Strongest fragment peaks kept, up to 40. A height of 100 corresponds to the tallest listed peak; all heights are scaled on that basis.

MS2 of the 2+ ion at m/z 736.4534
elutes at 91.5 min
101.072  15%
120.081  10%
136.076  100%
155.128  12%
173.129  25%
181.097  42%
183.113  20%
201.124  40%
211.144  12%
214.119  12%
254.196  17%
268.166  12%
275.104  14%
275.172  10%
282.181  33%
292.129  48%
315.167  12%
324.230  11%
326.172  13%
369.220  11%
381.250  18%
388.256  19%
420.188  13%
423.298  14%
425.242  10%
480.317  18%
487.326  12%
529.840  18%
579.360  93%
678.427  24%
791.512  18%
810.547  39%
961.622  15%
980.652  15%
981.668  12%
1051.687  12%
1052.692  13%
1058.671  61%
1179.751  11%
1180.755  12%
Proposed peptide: VTVNPGLLVPLDVK(+8)
Estimated probability: 0.99
Mods: a heavy SILAC label on K14
Precursor mass error: +1.4 ppm
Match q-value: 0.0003
Organism: Homo sapiens
Neutral mass: 1470.892 Da
Order not fixed by the main ion series: V1-T2, V3-N4, G6-L7, P10-L11
Fragment ions: 579.360 = y5; 1058.671 = y10; 201.124 = b2; 282.181 = b3-H2O; 173.129 = a2; 678.427 = y6; 183.113 = b2-H2O; 480.317 = int. PGLLV; 529.840 = y10^2; 381.250 = int. PGLL; 791.512 = y7; 254.196 = y2; 961.622 = y9; 423.298 = int. LLVP; 326.172 = int. PLD; 214.119 = int. VN; 268.166 = int. PGL; 211.144 = int. PL; 315.167 = int. TVN; 155.128 = y1; 369.220 = y3; 425.242 = int. VPLD

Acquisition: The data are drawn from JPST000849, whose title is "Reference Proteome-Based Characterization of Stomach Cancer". The sample material stems from Homo sapiens. Conditions of this sample: strain: SNU-1; material: cells; health: stomach cancer; fraction: fraction 7. The peptides result from digestion with trypsin. The peptide ions were fragmented by HCD; the mass spectrometer was Q Exactive.